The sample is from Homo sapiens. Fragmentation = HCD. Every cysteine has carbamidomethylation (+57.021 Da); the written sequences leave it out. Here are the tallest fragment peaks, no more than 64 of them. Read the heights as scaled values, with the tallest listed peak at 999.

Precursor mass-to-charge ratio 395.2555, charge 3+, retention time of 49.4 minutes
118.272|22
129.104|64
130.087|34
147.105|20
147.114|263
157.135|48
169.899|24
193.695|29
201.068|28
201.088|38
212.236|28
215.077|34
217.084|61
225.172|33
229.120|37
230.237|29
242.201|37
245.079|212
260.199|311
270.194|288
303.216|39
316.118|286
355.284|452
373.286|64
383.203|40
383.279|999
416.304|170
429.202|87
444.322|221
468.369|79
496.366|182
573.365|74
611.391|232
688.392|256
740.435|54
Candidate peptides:
#1 RLLIDEAILK [very strong, 99%]
Formula: C54H98N14O15; Mass error: +9.3 ppm; Explained intensity: 89%; Cleavages seen: 8 of 9; Protein: Serine--tRNA ligase, cytoplasmic (SARS1, P49591); Position in protein: 107-116; Observed mass: 1182.745 Da; Order taken from the database: R1-L2
Fragment annotation: y(1) at 147.114, y(2) at 260.199, y(3) at 373.286, y(4) at 444.322, y(5) at 573.365, y(6) at 688.392, b(2) at 270.194, b(3) at 383.279, b(4) at 496.366, b(5) at 611.391, b(6) at 740.435, y(1)-H2O at 129.104, y(1)-NH3 at 130.087, a(2) at 242.201, a(3) at 355.284, a(4) at 468.369, internal EA at 201.088, internal DE-CO at 217.084, internal ID at 229.120, internal DE at 245.079, internal DEA at 316.118, internal IDEA at 429.202